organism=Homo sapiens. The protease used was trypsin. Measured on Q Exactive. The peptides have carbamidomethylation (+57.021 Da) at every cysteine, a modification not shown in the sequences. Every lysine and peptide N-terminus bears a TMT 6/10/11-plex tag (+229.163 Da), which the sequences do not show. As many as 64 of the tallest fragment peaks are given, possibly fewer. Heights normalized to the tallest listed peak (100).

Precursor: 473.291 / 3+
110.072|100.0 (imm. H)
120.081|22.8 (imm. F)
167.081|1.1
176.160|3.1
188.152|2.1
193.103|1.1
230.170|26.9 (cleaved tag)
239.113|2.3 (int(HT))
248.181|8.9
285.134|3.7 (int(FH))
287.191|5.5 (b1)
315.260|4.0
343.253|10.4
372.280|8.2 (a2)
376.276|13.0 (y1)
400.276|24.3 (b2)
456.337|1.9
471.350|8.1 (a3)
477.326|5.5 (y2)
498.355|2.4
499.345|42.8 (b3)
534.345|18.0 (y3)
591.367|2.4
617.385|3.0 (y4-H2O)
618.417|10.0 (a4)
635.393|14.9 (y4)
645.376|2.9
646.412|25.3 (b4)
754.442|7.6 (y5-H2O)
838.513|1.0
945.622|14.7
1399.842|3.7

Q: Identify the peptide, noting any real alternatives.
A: GLVFHTGTK (very strong, 99%)

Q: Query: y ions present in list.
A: y1, y2, y3 and y4.

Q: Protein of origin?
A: Laminin subunit alpha-3 (LAMA3, Q16787), residues 3023 to 3031.

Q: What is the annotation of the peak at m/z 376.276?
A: m/z 376.276 is labelled y1, which refers to the last residue (K), charge 1+.

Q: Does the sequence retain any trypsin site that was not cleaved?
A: None.